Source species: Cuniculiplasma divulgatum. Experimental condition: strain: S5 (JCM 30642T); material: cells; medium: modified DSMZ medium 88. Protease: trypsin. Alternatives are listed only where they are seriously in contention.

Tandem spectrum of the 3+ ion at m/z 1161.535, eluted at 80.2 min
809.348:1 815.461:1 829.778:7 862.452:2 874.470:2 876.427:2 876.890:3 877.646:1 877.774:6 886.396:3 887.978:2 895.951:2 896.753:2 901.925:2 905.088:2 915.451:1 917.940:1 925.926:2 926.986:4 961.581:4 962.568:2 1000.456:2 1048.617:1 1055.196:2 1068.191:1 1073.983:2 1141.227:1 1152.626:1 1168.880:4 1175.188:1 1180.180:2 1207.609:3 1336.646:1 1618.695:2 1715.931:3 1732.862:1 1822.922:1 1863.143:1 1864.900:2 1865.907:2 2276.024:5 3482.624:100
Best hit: HSEEIDGETIETEFPVWFEPVASYDTPMVK
How sure: tentative
Fragment annotation:
1207.609	y11
1336.646	y12
1865.907	y16
809.348	b14++
1000.456	b17++
1073.983	b18++
2276.024	b19
876.427	y15-NH3++